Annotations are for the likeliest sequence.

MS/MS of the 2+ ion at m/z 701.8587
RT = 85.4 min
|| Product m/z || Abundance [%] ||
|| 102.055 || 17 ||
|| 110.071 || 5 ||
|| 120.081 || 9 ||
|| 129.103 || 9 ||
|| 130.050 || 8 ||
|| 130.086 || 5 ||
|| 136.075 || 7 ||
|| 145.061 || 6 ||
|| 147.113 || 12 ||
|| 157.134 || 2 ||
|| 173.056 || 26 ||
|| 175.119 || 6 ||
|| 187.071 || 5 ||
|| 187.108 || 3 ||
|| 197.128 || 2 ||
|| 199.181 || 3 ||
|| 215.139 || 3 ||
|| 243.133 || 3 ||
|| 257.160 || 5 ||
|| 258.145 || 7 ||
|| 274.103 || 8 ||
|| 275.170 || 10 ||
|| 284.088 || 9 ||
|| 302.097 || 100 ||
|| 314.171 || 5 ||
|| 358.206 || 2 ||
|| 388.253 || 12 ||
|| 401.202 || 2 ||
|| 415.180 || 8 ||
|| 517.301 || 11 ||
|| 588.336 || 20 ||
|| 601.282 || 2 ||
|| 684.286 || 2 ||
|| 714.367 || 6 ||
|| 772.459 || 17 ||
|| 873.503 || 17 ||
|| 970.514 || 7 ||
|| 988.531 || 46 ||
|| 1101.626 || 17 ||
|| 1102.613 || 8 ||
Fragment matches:
| m/z | ion |
|---|---|
| 102.055 | imm. E |
| 129.103 | y1-H2O+ |
| 130.086 | y1-NH3+ |
| 145.061 | a2+ |
| 147.113 | y1+ |
| 173.056 | b2+ |
| 187.071 | internal GE |
| 215.139 | internal EI-CO |
| 243.133 | internal EI |
| 257.160 | y2-H2O+ |
| 258.145 | y2-NH3+ |
| 274.103 | a3+ |
| 275.170 | y2+ |
| 284.088 | b3-H2O+ |
| 302.097 | b3+ |
| 314.171 | internal LAE |
| 388.253 | y3+ |
| 401.202 | internal IDTA |
| 415.180 | b4+ |
| 517.301 | y4+ |
| 588.336 | y5+ |
| 684.286 | b7-H2O+ |
| 772.459 | y7+ |
| 873.503 | y8+ |
| 970.514 | y9-H2O+ |
| 988.531 | y9+ |
| 1101.626 | y10+ |
Candidates, best first:
#1 N(deam)GEIDTALAELQK: confident, 98%
Modifications: deamidation on N1 | Molecular formula: C59H99N15O24 | Calculated mass: 1401.6987 Da | Intensity explained: 86% | Cleavages seen: 10 of 12 | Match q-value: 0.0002 | Residues the ladder does not order: N1-G2, A7-L8

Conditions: Species: Arabidopsis thaliana. Conditions of this sample: strain: Columbia-0; genotype: wild type. Protease: trypsin. For these measurements the instrument was Q Exactive HF and fragmentation was done by HCD.